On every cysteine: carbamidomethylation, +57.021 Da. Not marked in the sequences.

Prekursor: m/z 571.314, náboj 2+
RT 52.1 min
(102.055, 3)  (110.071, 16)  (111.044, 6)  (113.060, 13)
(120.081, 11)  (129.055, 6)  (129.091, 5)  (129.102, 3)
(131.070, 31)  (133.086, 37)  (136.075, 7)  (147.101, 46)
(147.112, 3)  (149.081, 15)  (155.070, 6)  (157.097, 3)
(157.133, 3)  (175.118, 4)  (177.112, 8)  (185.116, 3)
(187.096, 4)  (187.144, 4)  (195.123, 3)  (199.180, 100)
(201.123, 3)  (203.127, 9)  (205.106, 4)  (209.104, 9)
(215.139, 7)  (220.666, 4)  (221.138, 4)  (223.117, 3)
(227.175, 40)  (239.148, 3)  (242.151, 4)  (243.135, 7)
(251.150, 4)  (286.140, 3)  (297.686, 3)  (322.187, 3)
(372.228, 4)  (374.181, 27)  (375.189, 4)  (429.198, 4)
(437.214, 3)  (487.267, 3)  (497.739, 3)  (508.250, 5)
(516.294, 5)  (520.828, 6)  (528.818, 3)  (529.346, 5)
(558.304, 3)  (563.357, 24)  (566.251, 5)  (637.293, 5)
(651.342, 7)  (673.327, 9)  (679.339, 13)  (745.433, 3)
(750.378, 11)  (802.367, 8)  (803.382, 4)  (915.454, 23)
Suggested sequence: LILEDALHAF
Confidence in the match: confident, 99%
PTMs: none
Theoretical neutral mass: 1140.6179 Da
Bond coverage: 6 of 9
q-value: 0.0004
Peptide ends: one end was not made by the enzyme
Stretches of unproven order: H8-F10
What each peak is: 102.055 (Imm-E) | 110.071 (Imm-H) | 120.081 (Imm-F) | 199.180 (a2) | 227.175 (b2) | 322.187 (int. ALH) | 374.181 (y3) | 429.198 (int. LEDA) | 437.214 (int. DALH) | 487.267 (y4) | 558.304 (y5) | 673.327 (y6) | 802.367 (y7) | 915.454 (y8)

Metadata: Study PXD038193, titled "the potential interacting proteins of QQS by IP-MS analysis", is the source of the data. Organism of origin: Arabidopsis thaliana. Sample details: material: anthers; time: flower stage 12-15; genotype: QQS overexpression (35S:QQS-GFP); extract: anti-GFP immunoprecipitation. For digestion, trypsin was used. Acquisition details: instrument LTQ, fragmentation HCD.